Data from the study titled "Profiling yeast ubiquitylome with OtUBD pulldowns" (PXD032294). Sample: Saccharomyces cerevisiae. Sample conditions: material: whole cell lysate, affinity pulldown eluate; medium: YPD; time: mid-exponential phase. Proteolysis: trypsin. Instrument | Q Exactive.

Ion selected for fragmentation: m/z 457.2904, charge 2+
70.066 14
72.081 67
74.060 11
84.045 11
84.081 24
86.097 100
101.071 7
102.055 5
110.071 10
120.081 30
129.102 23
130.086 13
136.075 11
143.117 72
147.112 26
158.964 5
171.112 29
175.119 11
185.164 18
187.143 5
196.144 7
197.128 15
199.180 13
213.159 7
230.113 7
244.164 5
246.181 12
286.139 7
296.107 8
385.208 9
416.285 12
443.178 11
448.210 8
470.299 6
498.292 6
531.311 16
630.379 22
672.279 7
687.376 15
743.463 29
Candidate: AVLVDGIVK (99%)
Monoisotopic mass: 912.5644 Da; Precursor mass error: +2.0 ppm; Share of listed intensity explained: 69%; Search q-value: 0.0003; From protein: Putative uridine kinase DAS2 (DAS2, Q12084); Protein positions: 183-191; Taxon: Saccharomyces cerevisiae; Precursor neutral mass: 912.566 Da
Ion assignments:
86.10 imm(L/I)
143.12 a2+
72.08 imm(V)
743.46 y7+
171.11 b2+
147.11 y1+
84.08 imm(K-NH3)
129.10 y1-H2O+
630.38 y6+
185.16 VL-CO internal
531.31 y5+
130.09 y1-NH3+
246.18 y2+
416.29 y4+
385.21 LVDG internal
213.16 VL internal
286.14 DGI internal
498.29 b5+
470.30 a5+